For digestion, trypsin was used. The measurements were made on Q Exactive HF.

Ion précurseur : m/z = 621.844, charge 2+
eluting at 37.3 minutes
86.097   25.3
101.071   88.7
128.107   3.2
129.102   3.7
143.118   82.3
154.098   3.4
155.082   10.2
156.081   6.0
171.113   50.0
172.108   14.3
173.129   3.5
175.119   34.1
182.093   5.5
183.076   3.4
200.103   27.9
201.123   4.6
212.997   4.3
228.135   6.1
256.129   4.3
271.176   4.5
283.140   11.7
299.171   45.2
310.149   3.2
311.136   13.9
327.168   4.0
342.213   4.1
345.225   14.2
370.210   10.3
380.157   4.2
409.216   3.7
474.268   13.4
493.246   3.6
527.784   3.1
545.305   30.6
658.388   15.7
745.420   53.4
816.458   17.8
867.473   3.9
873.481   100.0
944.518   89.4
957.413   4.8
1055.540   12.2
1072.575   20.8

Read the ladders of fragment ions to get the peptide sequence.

The neutral mass calculated from the precursor m/z 621.844 and charge 2+ is 1241.673 Da.

y-ion ladder, read starting at the C-terminus, from H2O plus a proton (19.018):
y1 175.119: +156.101 = R
y3 345.225: +170.106 = tentatively A + V, or G + L/I, order unknown
y4 474.268: +129.043 = E
y5 545.305: +71.037 = A
y6 658.388: +113.083 = L/I
y7 745.420: +87.032 = S
y8 816.458: +71.038 = A
y9 873.481: +57.023 = G
y10 944.518: +71.037 = A
y11 1072.575: +128.057 = Q
Last y ion to MH+: 170.11 = tentatively A + V, or G + L/I, order unknown

b ions: N-terminus first, starting mass one proton (1.007):
b2 171.113: +170.106 = tentatively A + V, or G + L/I, order unknown
b3 299.171: +128.058 = Q
b4 370.210: +71.039 = A

From these steps alone: [170.106 Da]QAGASLAE[170.106 Da]R. Leu and Ile weigh the same, so both are written L.

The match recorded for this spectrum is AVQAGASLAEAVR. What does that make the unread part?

170.106: AV, 170.106 by calculation
170.106: AV, 170.106 by calculation
Calculated mass 1241.673 Da; observed 1241.673 Da.

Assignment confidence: secure
Peak identities:
immonium L/I	86.097
immonium Q	101.071
a2+	143.118
b2+	171.113
internal-QA-CO	172.108
internal-SL-CO	173.129
y1+	175.119
internal-QA	200.103
internal-SL	201.123
internal-VQ	228.135
a3+	271.176
b3+	299.171
a4+	342.213
y3+	345.225
b4+	370.210
b5-H2O+	409.216
y4+	474.268
y11-H2O++	527.784
y5+	545.305
y6+	658.388
y7+	745.420
y8+	816.458
y9+	873.481
y10+	944.518
y11-NH3+	1055.540
y11+	1072.575